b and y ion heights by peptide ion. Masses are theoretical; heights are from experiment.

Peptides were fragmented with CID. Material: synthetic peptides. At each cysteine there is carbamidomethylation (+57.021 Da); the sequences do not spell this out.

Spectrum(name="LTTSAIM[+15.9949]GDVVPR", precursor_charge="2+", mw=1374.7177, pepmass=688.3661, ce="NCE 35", msms=[(215.14, 24, "b(2)"), (272.17, 999, "y(2)"), (371.24, 681, "y(3)"), (395.20, 12, "y(7)^2+"), (403.22, 35, "b(4)"), (451.74, 71, "y(8)^2+"), (470.31, 200, "y(4)"), (474.26, 141, "b(5)"), (487.26, 47, "y(9)^2+"), (530.78, 59, "y(10)^2+"), (581.30, 658, "y(11)^2+"), (585.34, 176, "y(5)"), (587.34, 200, "b(6)"), (631.82, 165, "y(12)^2+"), (642.36, 729, "y(6)"), (734.38, 129, "b(7)"), (789.39, 940, "y(7)"), (791.40, 82, "b(8)"), (902.48, 881, "y(8)"), (906.42, 129, "b(9)"), (973.51, 282, "y(9)"), (1005.49, 376, "b(10)"), (1060.55, 235, "y(10)"), (1104.56, 717, "b(11)"), (1161.59, 141, "y(11)"), (1201.61, 24, "b(12)")])

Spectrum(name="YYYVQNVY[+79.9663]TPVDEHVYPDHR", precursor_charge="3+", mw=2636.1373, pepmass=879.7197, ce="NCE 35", msms=[(312.18, 220, "y(2)"), (327.13, 180, "b(2)"), (427.20, 10, "y(3)"), (462.23, 30, "y(7)^2+"), (490.20, 270, "b(3)"), (524.26, 120, "y(4)"), (526.75, 60, "y(8)^2+"), (584.26, 70, "y(9)^2+"), (589.27, 100, "b(4)"), (682.32, 150, "y(11)^2+"), (687.32, 120, "y(5)"), (717.32, 130, "b(5)"), (732.85, 160, "y(12)^2+"), (786.39, 90, "y(6)"), (831.37, 100, "b(6)"), (854.36, 999, "y(13)^2+"), (903.90, 220, "y(14)^2+"), (923.45, 10, "y(7)"), (926.38, 20, "b(14)^2+"), (930.44, 160, "b(7)"), (960.92, 659, "y(15)^2+"), (975.92, 60, "b(15)^2+"), (1024.95, 180, "y(16)^2+"), (1052.49, 100, "y(8)"), (1057.45, 80, "b(16)^2+"), (1074.48, 519, "y(17)^2+"), (1156.01, 500, "y(18)^2+"), (1163.49, 310, "b(18)^2+"), (1167.52, 40, "y(9)"), (1173.47, 80, "b(8)"), (1232.02, 20, "b(19)^2+"), (1237.54, 10, "y(19)^2+"), (1274.51, 50, "b(9)"), (1363.64, 20, "y(11)"), (1464.69, 20, "y(12)"), (1470.63, 30, "b(11)"), (1585.66, 30, "b(12)")])

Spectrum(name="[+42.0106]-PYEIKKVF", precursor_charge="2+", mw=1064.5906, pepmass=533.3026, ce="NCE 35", msms=[(166.09, 140, "y(1)"), (265.15, 210, "y(2)"), (303.13, 350, "b(2)"), (382.24, 20, "y(6)^2+"), (393.25, 260, "y(3)"), (401.23, 20, "b(6)^2+"), (432.18, 769, "b(3)"), (450.76, 999, "b(7)^2+"), (521.34, 350, "y(4)"), (545.26, 240, "b(4)"), (634.43, 460, "y(5)"), (673.36, 30, "b(5)"), (763.47, 360, "y(6)"), (801.45, 539, "b(6)"), (900.52, 340, "b(7)"), (926.53, 310, "y(7)")])

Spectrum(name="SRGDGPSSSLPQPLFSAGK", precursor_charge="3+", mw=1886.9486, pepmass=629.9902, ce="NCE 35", msms=[(360.21, 20, "y(7)^2+"), (362.20, 20, "y(4)"), (416.19, 50, "b(4)"), (473.21, 689, "b(5)"), (521.25, 20, "b(11)^2+"), (529.31, 40, "y(10)^2+"), (572.82, 20, "y(11)^2+"), (585.28, 100, "b(12)^2+"), (616.34, 20, "y(12)^2+"), (622.36, 10, "y(6)"), (690.35, 20, "b(14)^2+"), (719.41, 130, "y(7)"), (744.33, 20, "b(8)"), (763.88, 50, "b(15)^2+"), (831.36, 60, "b(9)"), (842.92, 20, "b(17)^2+"), (847.47, 20, "y(8)"), (871.43, 10, "b(18)^2+"), (944.52, 999, "y(9)")])

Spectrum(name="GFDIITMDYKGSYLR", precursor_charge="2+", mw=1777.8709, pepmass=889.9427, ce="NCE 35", msms=[(288.20, 20, "y(2)"), (320.12, 250, "b(3)"), (433.21, 200, "b(4)"), (443.74, 40, "y(7)^2+"), (451.27, 60, "y(3)"), (501.26, 60, "y(8)^2+"), (538.30, 60, "y(4)"), (546.29, 110, "b(5)"), (566.78, 40, "y(9)^2+"), (592.79, 10, "b(10)^2+"), (595.32, 519, "y(5)"), (617.30, 210, "y(10)^2+"), (647.34, 140, "b(6)"), (664.81, 50, "b(12)^2+"), (673.84, 300, "y(11)^2+"), (723.41, 210, "y(6)"), (730.38, 470, "y(12)^2+"), (746.34, 50, "b(13)^2+"), (778.38, 70, "b(7)"), (787.90, 110, "y(13)^2+"), (802.89, 20, "b(14)^2+"), (861.43, 10, "y(14)^2+"), (886.48, 20, "y(7)"), (1001.51, 519, "y(8)"), (1056.47, 70, "b(9)"), (1132.55, 400, "y(9)"), (1184.57, 30, "b(10)"), (1233.59, 999, "y(10)"), (1241.59, 40, "b(11)"), (1328.62, 40, "b(12)"), (1346.68, 320, "y(11)"), (1604.77, 40, "b(14)")])

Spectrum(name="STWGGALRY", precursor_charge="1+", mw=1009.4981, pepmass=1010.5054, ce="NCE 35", msms=[(338.18, 40, "y(2)"), (432.19, 10, "b(4)"), (451.27, 50, "y(3)"), (489.21, 20, "b(5)"), (522.30, 30, "y(4)"), (560.25, 70, "b(6)"), (579.32, 90, "y(5)"), (636.35, 130, "y(6)"), (673.33, 70, "b(7)"), (822.43, 170, "y(7)"), (829.43, 999, "b(8)"), (923.47, 50, "y(8)")])

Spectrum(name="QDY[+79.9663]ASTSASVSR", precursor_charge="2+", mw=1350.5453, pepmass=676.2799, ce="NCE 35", msms=[(244.09, 60, "b(2)"), (262.15, 400, "y(2)"), (303.66, 20, "y(6)^2+"), (354.19, 10, "y(7)^2+"), (361.22, 270, "y(3)"), (397.70, 10, "y(8)^2+"), (433.22, 20, "y(9)^2+"), (448.25, 999, "y(4)"), (487.12, 100, "b(3)"), (519.29, 609, "y(5)"), (554.74, 50, "y(10)^2+"), (558.16, 120, "b(4)"), (606.32, 959, "y(6)"), (612.25, 120, "y(11)^2+"), (645.19, 240, "b(5)"), (707.37, 639, "y(7)"), (746.24, 60, "b(6)"), (794.40, 679, "y(8)"), (833.27, 70, "b(7)"), (865.44, 460, "y(9)"), (904.31, 50, "b(8)"), (991.34, 10, "b(9)"), (1090.41, 60, "b(10)"), (1108.47, 140, "y(10)"), (1177.44, 30, "b(11)"), (1223.49, 40, "y(11)")])

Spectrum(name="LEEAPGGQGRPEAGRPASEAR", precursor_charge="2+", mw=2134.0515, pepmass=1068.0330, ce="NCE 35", msms=[(630.32, 118, "y(6)"), (753.38, 118, "b(15)^2+"), (846.93, 235, "y(17)^2+"), (882.45, 999, "y(18)^2+"), (914.48, 294, "y(9)"), (945.46, 353, "b(19)^2+"), (946.97, 529, "y(19)^2+"), (980.98, 823, "b(20)^2+"), (995.49, 235, "b(10)"), (1140.58, 176, "y(11)"), (1221.59, 411, "b(12)"), (1349.64, 59, "b(14)"), (1505.75, 59, "b(15)"), (1889.91, 59, "b(19)")])

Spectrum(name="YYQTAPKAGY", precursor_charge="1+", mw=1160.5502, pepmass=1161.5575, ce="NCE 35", msms=[(438.23, 30, "y(4)"), (455.19, 20, "b(3)"), (535.29, 999, "y(5)"), (606.32, 110, "y(6)"), (627.28, 120, "b(5)"), (707.37, 80, "y(7)"), (835.43, 40, "y(8)"), (852.43, 30, "b(7)"), (923.46, 569, "b(8)"), (980.48, 190, "b(9)"), (998.49, 50, "y(9)")])

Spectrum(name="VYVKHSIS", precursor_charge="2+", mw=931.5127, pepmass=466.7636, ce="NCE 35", msms=[(219.13, 20, "y(2)"), (263.14, 350, "b(2)"), (335.70, 100, "y(6)^2+"), (357.70, 40, "b(6)^2+"), (362.21, 50, "b(3)"), (414.24, 999, "b(7)^2+"), (417.23, 220, "y(7)^2+"), (443.22, 80, "y(4)"), (571.32, 170, "y(5)"), (627.36, 10, "b(5)"), (670.39, 609, "y(6)"), (714.39, 110, "b(6)"), (827.48, 30, "b(7)"), (833.45, 50, "y(7)")])

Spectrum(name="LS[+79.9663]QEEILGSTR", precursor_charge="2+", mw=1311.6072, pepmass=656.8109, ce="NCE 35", msms=[(276.17, 90, "y(2)"), (281.09, 20, "b(2)"), (363.20, 200, "y(3)"), (420.22, 999, "y(4)"), (516.77, 60, "y(9)^2+"), (533.30, 669, "y(5)"), (538.19, 70, "b(4)"), (600.27, 80, "y(10)^2+"), (646.39, 220, "y(6)"), (667.23, 30, "b(5)"), (775.43, 200, "y(7)"), (780.32, 40, "b(6)"), (893.40, 140, "b(7)"), (904.47, 130, "y(8)"), (950.42, 30, "b(8)"), (1032.53, 70, "y(9)"), (1037.46, 40, "b(9)"), (1199.53, 20, "y(10)")])

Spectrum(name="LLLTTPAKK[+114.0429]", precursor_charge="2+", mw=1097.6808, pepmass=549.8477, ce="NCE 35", msms=[(227.18, 400, "b(2)"), (261.16, 110, "y(1)"), (329.70, 50, "y(5)^2+"), (340.26, 210, "b(3)"), (389.25, 120, "y(2)"), (419.77, 20, "b(8)^2+"), (436.76, 230, "y(7)^2+"), (441.31, 200, "b(4)"), (460.29, 60, "y(3)"), (493.31, 220, "y(8)^2+"), (542.35, 130, "b(5)"), (557.34, 999, "y(4)"), (639.41, 10, "b(6)"), (658.39, 579, "y(5)"), (710.44, 40, "b(7)"), (759.44, 809, "y(6)"), (838.54, 60, "b(8)"), (872.52, 639, "y(7)"), (985.60, 20, "y(8)")])

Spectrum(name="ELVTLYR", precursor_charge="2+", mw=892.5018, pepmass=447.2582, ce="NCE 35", msms=[(175.12, 180, "y(1)"), (243.13, 100, "b(2)"), (326.19, 180, "y(5)^2+"), (338.18, 999, "y(2)"), (342.20, 70, "b(3)"), (451.27, 100, "y(3)"), (552.31, 929, "y(4)"), (556.33, 20, "b(5)"), (651.38, 210, "y(5)")])

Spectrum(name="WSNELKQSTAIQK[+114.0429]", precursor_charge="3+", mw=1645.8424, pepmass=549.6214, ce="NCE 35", msms=[(251.65, 20, "y(3)^2+"), (261.16, 440, "y(1)"), (274.12, 40, "b(2)"), (287.17, 20, "y(4)^2+"), (337.70, 30, "y(5)^2+"), (379.70, 20, "b(6)^2+"), (381.21, 20, "y(6)^2+"), (388.16, 40, "b(3)"), (389.21, 190, "y(2)"), (443.72, 30, "b(7)^2+"), (445.24, 70, "y(7)^2+"), (487.24, 50, "b(8)^2+"), (502.30, 230, "y(3)"), (509.29, 80, "y(8)^2+"), (517.20, 140, "b(4)"), (537.76, 999, "b(9)^2+"), (565.83, 140, "y(9)^2+"), (573.34, 250, "y(4)"), (629.82, 190, "b(11)^2+"), (630.29, 230, "b(5)"), (674.38, 120, "y(5)"), (687.37, 300, "y(11)^2+"), (693.85, 230, "b(12)^2+"), (730.89, 280, "y(12)^2+"), (758.38, 140, "b(6)"), (761.42, 90, "y(6)"), (886.44, 30, "b(7)"), (889.47, 10, "y(7)"), (973.47, 10, "b(8)"), (1017.57, 10, "y(8)"), (1130.65, 10, "y(9)"), (1145.56, 20, "b(10)")])